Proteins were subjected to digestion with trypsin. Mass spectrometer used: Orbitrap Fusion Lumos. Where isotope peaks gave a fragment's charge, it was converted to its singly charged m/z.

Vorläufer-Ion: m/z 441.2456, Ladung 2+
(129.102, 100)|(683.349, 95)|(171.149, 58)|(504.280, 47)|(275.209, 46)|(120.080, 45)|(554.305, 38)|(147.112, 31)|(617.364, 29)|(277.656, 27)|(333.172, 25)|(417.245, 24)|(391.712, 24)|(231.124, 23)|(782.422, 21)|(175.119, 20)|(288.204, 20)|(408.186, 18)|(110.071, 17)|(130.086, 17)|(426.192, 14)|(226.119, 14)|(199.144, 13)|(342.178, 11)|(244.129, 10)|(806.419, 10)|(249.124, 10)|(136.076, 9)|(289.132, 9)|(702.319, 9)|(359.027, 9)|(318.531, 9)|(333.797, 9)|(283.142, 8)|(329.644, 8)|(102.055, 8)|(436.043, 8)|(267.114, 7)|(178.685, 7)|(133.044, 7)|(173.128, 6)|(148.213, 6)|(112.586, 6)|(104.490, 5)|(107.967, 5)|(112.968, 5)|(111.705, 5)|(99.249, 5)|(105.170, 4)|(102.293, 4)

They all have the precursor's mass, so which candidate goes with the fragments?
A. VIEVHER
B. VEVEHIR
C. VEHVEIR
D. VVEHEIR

Selected: D, VVEHEIR. Matched b and y ions per candidate: 3 for A, 6 for B, 5 for C and 10 for D.

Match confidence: high, 98%
Ion assignments: 175.119 [y1+], 288.204 [y2+], 417.245 [y3+], 554.305 [y4+], 277.656 [y4++], 683.349 [y5+], 342.178 [y5++], 782.422 [y6+], 391.712 [y6++], 199.144 [b2+], 333.172 [y5-H2O++], 171.149 [a2+], 102.055 [immonium E], 110.071 [immonium H]